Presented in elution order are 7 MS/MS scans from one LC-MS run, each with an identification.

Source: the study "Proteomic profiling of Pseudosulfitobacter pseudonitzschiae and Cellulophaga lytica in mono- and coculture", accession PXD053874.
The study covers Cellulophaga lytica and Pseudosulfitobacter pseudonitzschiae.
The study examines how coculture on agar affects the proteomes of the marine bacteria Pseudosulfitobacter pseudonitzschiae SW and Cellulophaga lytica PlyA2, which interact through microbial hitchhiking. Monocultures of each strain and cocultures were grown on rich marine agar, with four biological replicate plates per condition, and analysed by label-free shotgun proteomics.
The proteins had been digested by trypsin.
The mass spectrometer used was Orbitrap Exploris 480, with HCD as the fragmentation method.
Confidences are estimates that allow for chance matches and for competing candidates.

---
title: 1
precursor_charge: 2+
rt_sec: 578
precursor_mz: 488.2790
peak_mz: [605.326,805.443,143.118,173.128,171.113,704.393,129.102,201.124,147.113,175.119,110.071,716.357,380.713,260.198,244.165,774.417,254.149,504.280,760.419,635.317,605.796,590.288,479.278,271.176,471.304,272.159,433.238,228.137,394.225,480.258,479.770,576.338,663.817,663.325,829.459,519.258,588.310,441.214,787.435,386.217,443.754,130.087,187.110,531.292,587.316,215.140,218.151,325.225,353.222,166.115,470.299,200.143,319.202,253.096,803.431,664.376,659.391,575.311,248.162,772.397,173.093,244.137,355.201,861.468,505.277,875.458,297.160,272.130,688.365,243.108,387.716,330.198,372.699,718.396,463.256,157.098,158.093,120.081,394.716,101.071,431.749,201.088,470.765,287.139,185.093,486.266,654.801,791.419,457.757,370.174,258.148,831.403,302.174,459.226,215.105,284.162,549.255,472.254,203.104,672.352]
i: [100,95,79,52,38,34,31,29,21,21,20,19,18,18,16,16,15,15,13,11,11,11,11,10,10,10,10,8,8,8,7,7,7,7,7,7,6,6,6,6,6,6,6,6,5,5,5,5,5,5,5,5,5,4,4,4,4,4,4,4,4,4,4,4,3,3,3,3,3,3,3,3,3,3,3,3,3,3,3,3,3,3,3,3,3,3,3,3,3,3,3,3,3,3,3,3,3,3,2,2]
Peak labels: 147.11 (y1 +K), 218.15 (y2 +A), 319.20 (y3 +T), 433.24 (y4 +N), 504.28 (y5 +A), 605.33 (y6 +T), 704.39 (y7 +V), 805.44 (y8 +T), 171.11 (b2 +AV), 272.16 (b3 +T), 129.10 (y1-H2O), 130.09 (y1-NH3), 201.12 (y2-NH3), 302.17 (y3-NH3), 486.27 (y5-H2O), 587.32 (y6-H2O), 787.44 (y8-H2O), 394.23 (y8-H2O^2), 394.72 (y8-NH3^2), 443.75 (y9-H2O^2), 254.15 (b3-H2O), 353.22 (b4-H2O), 143.12 (a2), 244.17 (a3), 479.28 (p-H2O^2), 479.77 (p-NH3^2), 173.09 (internal TA)
Peptide call: AVTVTANTAK (confidence 99%)

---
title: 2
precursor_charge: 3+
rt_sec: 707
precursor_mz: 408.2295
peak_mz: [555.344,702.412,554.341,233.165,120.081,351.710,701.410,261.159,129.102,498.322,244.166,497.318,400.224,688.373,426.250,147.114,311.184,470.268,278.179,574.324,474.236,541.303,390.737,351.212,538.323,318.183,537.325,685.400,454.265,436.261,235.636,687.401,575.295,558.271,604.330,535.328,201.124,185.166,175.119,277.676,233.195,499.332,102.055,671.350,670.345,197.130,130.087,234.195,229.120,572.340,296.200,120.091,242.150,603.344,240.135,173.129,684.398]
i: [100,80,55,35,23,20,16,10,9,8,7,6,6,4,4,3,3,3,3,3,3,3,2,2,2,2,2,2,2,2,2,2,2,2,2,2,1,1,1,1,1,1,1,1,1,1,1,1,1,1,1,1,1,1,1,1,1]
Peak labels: 147.11 (y1 +K), 244.17 (y2 +P), 470.27 (y4 +PE), 235.64 (y4^2), 541.30 (y5 +A), 670.35 (y6 +E), 454.27 (b4), 129.10 (y1-H2O), 130.09 (y1-NH3), 538.32 (y10-H2O^2), 240.14 (b2-H2O), 436.26 (b4-H2O), 535.33 (b5-H2O), 102.06 (a1)
Peptide call: EKPVVEAPEPK (confidence 90%)

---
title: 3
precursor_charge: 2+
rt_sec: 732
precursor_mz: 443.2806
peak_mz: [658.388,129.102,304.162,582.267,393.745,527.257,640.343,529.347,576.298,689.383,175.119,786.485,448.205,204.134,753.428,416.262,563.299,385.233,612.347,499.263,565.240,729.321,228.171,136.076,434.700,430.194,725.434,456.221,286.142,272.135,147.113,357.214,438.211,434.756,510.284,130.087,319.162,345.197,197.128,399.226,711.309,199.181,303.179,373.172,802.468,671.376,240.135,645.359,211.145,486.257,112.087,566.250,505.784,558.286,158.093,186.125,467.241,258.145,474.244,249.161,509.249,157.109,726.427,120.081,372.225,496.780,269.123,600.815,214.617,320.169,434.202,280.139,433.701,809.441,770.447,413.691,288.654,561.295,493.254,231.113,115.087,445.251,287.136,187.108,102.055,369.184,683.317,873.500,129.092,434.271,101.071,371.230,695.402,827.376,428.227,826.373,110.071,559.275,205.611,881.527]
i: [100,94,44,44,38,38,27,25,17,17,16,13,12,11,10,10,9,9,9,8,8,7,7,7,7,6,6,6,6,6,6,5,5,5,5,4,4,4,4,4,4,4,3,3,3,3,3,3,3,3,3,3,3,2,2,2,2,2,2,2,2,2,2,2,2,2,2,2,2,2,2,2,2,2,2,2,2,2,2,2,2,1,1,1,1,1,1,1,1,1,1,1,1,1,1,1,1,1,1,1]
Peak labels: 175.12 (y1 +R), 303.18 (y2 +Q), 416.26 (y3 +L), 529.35 (y4 +L), 658.39 (y5 +E), 786.49 (y6 +K), 393.75 (y6^2), 228.17 (b2 +VK), 357.21 (b3 +E), 157.11 (y1-H2O), 158.09 (y1-NH3), 385.23 (y6-NH3^2), 211.15 (b2-NH3), 434.27 (p-H2O^2), 371.23 (internal KEL), 101.07 (imm Q), 102.06 (imm E), 112.09 (imm R-NH3)
Peptide call: VKELLQR (confidence 99%)
Probable second peptide in the scan: RDPSAIIKEDGK [z=3] - 147.11 (y1), 204.13 (y2), 272.14 (b2), 319.16 (y3), 448.21 (y4), 456.22 (b4), 527.26 (b5), 576.30 (y5), 640.34 (b6), 689.38 (y6), 753.43 (b7), 802.47 (y7), 873.50 (y8), 881.53 (b8)

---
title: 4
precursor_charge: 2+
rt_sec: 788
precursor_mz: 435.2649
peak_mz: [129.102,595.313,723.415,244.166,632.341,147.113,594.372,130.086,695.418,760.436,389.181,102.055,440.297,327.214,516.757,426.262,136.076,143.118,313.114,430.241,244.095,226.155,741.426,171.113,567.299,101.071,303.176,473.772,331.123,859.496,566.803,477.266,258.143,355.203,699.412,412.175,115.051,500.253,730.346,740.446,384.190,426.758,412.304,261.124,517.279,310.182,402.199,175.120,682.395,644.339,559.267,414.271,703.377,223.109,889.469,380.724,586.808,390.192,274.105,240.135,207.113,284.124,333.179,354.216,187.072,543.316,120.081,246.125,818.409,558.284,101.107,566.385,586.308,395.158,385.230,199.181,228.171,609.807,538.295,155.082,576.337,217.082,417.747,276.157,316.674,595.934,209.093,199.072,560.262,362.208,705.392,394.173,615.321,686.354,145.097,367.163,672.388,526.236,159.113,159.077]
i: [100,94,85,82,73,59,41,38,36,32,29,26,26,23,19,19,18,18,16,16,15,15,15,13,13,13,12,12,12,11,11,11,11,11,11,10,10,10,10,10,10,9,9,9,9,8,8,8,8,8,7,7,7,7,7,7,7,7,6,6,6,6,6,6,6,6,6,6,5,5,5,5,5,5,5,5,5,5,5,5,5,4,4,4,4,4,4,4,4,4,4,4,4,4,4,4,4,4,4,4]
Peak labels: 147.11 (y1 +K), 276.16 (y2 +E), 333.18 (y3 +G), 543.32 (y5 +IP), 699.41 (y6 +R), 171.11 (b2 +AV), 327.21 (b3 +R), 440.30 (b4 +I), 594.37 (b6 +PG), 723.42 (b7 +E), 362.21 (b7^2), 129.10 (y1-H2O), 130.09 (y1-NH3), 258.14 (y2-H2O), 682.40 (y6-NH3), 143.12 (a2), 412.30 (a4), 695.42 (a7), 426.26 (p-H2O^2), 284.12 (internal PGE), 101.11 (imm K), 102.06 (imm E)
Peptide call: AVRIPGEK (confidence 99%)
Probable second peptide in the scan: TAKLPSEVTTQK [z=3] - 414.27 (b4), 477.27 (y4), 576.34 (y5), 889.47 (y8)

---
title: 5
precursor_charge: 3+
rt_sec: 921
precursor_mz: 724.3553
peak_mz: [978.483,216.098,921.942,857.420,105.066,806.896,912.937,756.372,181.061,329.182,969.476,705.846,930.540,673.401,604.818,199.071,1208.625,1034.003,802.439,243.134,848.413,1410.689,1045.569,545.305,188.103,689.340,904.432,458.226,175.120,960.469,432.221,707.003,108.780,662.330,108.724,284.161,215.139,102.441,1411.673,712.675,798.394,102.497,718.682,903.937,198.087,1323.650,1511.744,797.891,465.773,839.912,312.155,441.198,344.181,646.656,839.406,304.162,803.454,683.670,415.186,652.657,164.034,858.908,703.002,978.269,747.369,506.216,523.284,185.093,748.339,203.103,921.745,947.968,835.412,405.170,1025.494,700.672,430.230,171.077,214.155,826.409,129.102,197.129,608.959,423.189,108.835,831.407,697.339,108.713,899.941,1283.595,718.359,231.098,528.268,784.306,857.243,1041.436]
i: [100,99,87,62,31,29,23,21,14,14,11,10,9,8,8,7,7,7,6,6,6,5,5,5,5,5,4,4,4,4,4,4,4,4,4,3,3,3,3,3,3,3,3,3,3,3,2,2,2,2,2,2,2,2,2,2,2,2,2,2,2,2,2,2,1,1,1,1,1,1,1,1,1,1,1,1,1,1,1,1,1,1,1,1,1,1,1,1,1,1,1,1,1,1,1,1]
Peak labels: 175.12 (y1 +R), 304.16 (y2 +E), 432.22 (y3 +Q), 545.31 (y4 +L), 673.40 (y5 +K), 802.44 (y6 +E), 930.54 (y7 +K), 465.77 (y7^2), 1045.57 (y8 +D), 523.28 (y8^2), 1208.63 (y9 +Y), 604.82 (y9^2), 1323.65 (y10 +D), 662.33 (y10^2), 1410.69 (y11 +S), 705.85 (y11^2), 1511.74 (y12 +T), 756.37 (y12^2), 806.90 (y13^2 +T), 857.42 (y14^2 +T), 921.94 (y15^2 +E), 978.48 (y16^2 +I), 652.66 (y16^3), 216.10 (b2 +SQ), 329.18 (b3 +I), 458.23 (b4 +E), 697.34 (y11-NH3^2), 747.37 (y12-H2O^2), 797.89 (y13-H2O^2), 912.94 (y15-H2O^2), 969.48 (y16-H2O^2), 1034.00 (y17-NH3^2), 198.09 (b2-H2O), 199.07 (b2-NH3), 312.16 (b3-NH3), 441.20 (b4-NH3), 188.10 (a2), 430.23 (a4), 718.68 (p-NH3^3), 185.09 (internal TT-H2O), 203.10 (internal TT), 215.14 (internal IE-CO), 231.10 (internal ET), 243.13 (internal IE), 344.18 (internal IET), 798.39 (y13-H2O^2 13C)
Peptide call: SQIETTTSDYDKEKLQER (confidence 99%)

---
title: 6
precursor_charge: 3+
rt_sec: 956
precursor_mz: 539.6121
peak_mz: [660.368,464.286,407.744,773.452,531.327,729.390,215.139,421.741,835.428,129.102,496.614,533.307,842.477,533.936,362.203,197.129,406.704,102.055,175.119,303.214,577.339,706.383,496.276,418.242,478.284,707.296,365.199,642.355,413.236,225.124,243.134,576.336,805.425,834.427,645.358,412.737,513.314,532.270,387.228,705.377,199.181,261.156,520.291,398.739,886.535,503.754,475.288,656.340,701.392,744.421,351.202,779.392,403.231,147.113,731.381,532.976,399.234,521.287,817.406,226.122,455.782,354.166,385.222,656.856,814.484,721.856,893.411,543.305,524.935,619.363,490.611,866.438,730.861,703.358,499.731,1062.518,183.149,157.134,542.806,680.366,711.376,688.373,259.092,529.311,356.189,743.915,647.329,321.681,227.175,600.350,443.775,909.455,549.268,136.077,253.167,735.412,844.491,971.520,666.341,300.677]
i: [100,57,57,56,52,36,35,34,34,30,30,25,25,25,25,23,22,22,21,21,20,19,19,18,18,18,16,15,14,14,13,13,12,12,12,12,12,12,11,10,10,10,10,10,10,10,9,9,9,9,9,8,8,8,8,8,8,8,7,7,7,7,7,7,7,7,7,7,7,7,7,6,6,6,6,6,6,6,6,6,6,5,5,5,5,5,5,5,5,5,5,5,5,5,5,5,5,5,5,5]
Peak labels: 175.12 (y1 +R), 520.29 (y4 +LTM), 619.36 (y5 +V), 805.43 (y7 +GE), 666.34 (y12^2), 730.86 (y13^2 +E), 406.70 (b7^2), 499.73 (b9^2 +GE), 549.27 (b10^2 +V), 656.34 (b12^2 +LT), 721.86 (b13^2 +M), 731.38 (y6-NH3), 647.33 (b12-H2O^2), 533.94 (p-NH3^3), 102.06 (imm E)
Peptide call: REARPSDGEVLTMR (confidence 90%)
Probable second peptide in the scan: ELEETITNK [z=2] - 147.11 (y1), 243.13 (b2), 261.16 (y2), 362.20 (y3), 475.29 (y4), 576.34 (y5), 705.38 (y6)

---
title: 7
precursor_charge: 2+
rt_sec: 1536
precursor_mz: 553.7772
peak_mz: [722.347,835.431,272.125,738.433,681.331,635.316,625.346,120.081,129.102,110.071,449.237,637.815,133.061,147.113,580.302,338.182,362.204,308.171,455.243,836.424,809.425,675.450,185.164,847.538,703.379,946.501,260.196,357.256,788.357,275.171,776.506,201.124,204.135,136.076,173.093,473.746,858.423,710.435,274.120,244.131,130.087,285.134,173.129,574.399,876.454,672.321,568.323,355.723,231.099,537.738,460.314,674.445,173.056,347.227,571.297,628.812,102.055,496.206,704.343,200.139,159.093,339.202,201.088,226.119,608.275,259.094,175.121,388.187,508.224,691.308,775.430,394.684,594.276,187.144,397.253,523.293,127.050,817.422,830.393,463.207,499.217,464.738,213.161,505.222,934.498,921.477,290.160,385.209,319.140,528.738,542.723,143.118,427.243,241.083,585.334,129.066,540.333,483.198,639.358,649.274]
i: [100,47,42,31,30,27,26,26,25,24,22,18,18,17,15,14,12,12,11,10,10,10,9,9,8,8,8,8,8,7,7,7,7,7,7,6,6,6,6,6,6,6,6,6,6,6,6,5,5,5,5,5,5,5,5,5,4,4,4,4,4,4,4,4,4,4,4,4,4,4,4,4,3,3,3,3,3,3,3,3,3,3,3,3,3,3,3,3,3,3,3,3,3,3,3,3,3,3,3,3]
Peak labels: 147.11 (y1 +K), 204.14 (y2 +G), 275.17 (y3 +A), 362.20 (y4 +S), 449.24 (y5 +S), 635.32 (y6 +W), 722.35 (y7 +S), 835.43 (y8 +I), 934.50 (y9 +V), 173.06 (b2 +GD), 272.13 (b3 +V), 385.21 (b4 +I), 129.10 (y1-H2O), 130.09 (y1-NH3), 704.34 (y7-H2O), 817.42 (y8-H2O), 244.13 (a3), 159.09 (imm W)
Peptide call: GDVISWSSAGK (confidence 99%)